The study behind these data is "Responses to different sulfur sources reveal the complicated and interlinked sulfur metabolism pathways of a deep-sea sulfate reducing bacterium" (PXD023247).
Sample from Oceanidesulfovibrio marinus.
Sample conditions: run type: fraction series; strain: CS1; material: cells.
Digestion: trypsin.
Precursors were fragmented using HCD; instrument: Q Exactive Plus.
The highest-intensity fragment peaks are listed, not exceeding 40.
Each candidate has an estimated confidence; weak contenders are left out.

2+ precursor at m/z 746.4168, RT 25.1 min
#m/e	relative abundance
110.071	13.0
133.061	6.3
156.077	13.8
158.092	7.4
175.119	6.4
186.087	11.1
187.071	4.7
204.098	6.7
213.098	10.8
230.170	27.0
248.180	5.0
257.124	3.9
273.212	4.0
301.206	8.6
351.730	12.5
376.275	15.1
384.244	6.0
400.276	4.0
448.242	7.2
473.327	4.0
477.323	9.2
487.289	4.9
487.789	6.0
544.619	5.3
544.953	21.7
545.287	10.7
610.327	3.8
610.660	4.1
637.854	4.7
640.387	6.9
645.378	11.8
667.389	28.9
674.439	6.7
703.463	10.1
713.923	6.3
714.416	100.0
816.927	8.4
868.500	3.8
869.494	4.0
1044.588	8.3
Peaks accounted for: 376.275 (y1); 674.439 (y4); 1044.588 (y8); 301.206 (b1); 448.242 (b2); 384.244 (b2-CH4SO); 273.212 (a1); 714.416 (precursor-CH4SO++); 230.170 (whole tag)
Peptide: (tmt)-AM(ox)PASDANLK(tmt)
How sure: 80%